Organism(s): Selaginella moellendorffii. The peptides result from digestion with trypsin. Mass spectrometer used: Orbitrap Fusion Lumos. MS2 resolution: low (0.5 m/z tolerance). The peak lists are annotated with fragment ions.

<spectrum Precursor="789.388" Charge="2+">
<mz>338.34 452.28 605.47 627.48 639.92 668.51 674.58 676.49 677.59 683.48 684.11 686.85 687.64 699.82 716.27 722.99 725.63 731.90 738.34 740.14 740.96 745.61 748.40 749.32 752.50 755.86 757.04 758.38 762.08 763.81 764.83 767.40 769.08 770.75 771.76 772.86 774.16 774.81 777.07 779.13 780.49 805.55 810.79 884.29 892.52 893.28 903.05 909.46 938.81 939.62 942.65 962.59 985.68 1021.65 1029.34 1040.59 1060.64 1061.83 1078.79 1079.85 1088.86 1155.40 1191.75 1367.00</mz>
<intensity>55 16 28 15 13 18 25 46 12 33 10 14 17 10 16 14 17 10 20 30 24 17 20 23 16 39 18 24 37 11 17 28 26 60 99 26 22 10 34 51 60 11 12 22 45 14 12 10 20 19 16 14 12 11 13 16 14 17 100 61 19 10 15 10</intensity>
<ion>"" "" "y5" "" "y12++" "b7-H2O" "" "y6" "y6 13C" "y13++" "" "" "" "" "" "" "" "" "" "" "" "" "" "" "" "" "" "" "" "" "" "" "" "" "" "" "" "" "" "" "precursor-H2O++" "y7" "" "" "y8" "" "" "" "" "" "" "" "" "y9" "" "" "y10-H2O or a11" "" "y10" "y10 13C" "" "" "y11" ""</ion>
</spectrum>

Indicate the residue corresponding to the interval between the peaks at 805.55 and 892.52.
The residue matching the gap of 86.97 is serine (S), residue mass 87.03.

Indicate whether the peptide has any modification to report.
No, nothing to report.

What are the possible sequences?
LVSSIGESEADSQQK [firm]

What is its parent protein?
Auxin transport protein BIG (BIG1-2, D8SA83), residues 3128 to 3142.

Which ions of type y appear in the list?
y5, y6, y7, y8, y9, y10, y11, y12 and y13.